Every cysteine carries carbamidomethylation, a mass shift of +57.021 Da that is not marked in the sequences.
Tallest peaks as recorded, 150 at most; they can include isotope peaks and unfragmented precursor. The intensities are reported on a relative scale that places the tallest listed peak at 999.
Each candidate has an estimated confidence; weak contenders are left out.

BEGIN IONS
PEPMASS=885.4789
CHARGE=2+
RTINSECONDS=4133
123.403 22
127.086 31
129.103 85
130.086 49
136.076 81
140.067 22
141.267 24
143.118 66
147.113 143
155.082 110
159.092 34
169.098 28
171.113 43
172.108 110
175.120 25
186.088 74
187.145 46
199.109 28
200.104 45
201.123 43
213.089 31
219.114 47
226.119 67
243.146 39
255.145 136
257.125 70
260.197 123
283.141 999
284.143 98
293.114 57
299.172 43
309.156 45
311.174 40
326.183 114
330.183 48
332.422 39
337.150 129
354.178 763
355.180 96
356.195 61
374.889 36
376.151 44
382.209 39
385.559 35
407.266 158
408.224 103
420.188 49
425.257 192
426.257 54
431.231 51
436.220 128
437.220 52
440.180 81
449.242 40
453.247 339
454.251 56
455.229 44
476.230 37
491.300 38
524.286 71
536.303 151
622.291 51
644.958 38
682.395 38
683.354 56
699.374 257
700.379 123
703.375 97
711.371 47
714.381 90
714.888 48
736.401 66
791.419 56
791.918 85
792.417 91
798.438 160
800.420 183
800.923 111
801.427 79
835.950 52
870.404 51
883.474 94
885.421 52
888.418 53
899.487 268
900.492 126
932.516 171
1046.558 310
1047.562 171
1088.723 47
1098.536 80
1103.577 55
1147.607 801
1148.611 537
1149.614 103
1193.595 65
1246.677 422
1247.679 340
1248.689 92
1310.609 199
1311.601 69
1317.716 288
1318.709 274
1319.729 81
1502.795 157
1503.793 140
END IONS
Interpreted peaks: y1+ +K (147.113), y2+ +L (260.197), y3+ +F (407.266), y4+ +E (536.303), y5+ +Y (699.374), y6+ +V (798.438), y7+ +T (899.487), y8+ +F (1046.558), y9+ +T (1147.607), y10+ +V (1246.677), y11+ +A (1317.716), y13+ +GQ (1502.795), y14++ +P (800.420), y15++ +A (835.950), b2+ +VA (171.113), b5+ +PGQ (453.247), b6+ +A (524.286), y1-H2O+ (129.103), y1-NH3+ (130.086), y12-H2O++ (714.381), y14-H2O++ (791.419), y14-NH3++ (791.918), b5-NH3+ (436.220), a2+ (143.118), int. PG-CO (127.086), int. PG (155.082), int. AP (169.098), int. QA-CO (172.108), int. GQ (186.088), int. QA (200.104), int. VT (201.123), int. APG (226.119), int. GQA (257.125), int. PGQ (283.141), int. YE (293.114), int. QAV (299.172), int. APGQ (354.178), int. GQAV (356.195), int. YEF (440.180), int. VTFT (449.242), imm Y (136.076), int. PGQ isotope (284.143), int. APGQ isotope (355.180), b5-NH3+ isotope (437.220), b5+ isotope (454.251), y5+ isotope (700.379), y12-H2O++ isotope (714.888), y14-NH3++ isotope (792.417), y14++ isotope (800.923), y14++ 2nd isotope (801.427), y7+ isotope (900.492), y8+ isotope (1047.562), y9+ isotope (1148.611), y9+ 2nd isotope (1149.614), y10+ isotope (1247.679), y10+ 2nd isotope (1248.689), y11+ isotope (1318.709), y13+ isotope (1503.793)
Proposed peptide: VAPGQAVTFTVYEFLK
Confidence: high, 99%
Elemental formula: C85H128N18O23; Precursor mass error: +1.8 ppm; Explained intensity: 76%; Bond coverage: 14 of 15; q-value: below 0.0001; Source protein: Uncharacterized protein (FUG_LOCUS323943, A0A2H3G3C8); Residues: 290-305; Protein's organism: Gibberella zeae; Order taken from the database: G4-Q5

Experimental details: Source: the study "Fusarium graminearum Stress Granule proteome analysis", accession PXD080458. The biological source of the sample is Fusarium graminearum. Experimental condition: extract: stress granule-enriched fraction. Digestion protease: trypsin. The data come from Q Exactive.